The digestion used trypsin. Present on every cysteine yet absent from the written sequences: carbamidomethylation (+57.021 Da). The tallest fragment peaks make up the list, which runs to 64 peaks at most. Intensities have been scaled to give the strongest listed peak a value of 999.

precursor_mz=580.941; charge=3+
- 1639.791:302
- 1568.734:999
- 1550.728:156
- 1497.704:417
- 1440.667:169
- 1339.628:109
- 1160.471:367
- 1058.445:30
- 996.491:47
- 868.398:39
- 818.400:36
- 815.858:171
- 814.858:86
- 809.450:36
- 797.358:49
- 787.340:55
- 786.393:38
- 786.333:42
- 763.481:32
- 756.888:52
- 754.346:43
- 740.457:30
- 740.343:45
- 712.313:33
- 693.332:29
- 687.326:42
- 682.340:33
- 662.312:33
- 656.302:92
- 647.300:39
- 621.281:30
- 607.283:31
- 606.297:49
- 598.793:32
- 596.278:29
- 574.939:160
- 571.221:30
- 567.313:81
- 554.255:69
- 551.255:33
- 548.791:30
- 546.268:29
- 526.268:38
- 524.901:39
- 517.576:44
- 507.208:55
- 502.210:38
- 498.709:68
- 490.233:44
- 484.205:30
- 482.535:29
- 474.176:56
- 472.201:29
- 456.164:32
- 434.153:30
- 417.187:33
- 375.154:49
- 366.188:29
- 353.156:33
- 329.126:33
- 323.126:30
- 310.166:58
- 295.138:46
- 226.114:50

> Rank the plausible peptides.
TAAGTEDVKADDGSLYK
Confidence: firm, 99%

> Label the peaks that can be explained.
1568.734 is y15, 1497.704 is y14, 1639.791 is y16, 1440.667 is y13, 574.939 is precursor-H2O 3+, 1550.728 is y15-H2O, 1339.628 is y12, 567.313 is y5, 226.114 is b3-H2O, 797.358 is y7, 996.491 is y9, 740.343 is y14-H2O 2+, 490.233 is y9-NH3 2+, 868.398 is y8, 682.340 is y6

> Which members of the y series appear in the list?
y5, y6, y7, y8, y9, y12, y13, y14, y15 and y16.

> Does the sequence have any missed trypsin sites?
1, after K9.